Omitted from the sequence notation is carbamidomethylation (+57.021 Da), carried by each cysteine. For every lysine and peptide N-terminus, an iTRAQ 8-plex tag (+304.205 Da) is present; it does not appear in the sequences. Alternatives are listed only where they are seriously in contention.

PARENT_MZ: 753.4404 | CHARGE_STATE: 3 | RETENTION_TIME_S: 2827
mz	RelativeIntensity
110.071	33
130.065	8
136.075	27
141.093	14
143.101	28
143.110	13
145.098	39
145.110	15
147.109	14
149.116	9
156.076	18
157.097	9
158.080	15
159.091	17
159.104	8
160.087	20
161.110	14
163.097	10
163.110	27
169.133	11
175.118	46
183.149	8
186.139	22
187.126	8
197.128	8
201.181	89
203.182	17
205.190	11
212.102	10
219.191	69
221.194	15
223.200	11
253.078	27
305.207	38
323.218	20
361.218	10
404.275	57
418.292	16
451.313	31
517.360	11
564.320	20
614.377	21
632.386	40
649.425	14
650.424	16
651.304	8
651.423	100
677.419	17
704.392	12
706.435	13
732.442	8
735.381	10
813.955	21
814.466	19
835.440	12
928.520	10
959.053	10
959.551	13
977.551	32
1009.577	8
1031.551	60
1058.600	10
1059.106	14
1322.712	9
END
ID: VLDYKPVMITEVSR, 99%
Mods: only the fixed ones
Theoretical neutral mass: 2257.2965 Da
Bond coverage: 9 of 13
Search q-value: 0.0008
Protein: Staphylococcal nuclease domain-containing protein 1 (C7M84_008091, A0A423TAD8)
Position in protein: 998-1011
Fragment assignments: imm. Y 136.075 | y1 175.118 | y3 361.218 | b1 404.275 | b2 517.360 | b5++ 614.377 | b3 632.386 | y6 704.392 | y10++ 732.442 | y11++ 813.955 | y7 835.440 | y9 1031.551

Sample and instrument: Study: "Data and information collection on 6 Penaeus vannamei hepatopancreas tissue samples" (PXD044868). Material from Penaeus vannamei was analysed. The sample: material: hepatopancreas; treatment: white spot syndrome virus infection; time: 12 h post infection. The protease used was trypsin. These spectra were measured on Q Exactive HF.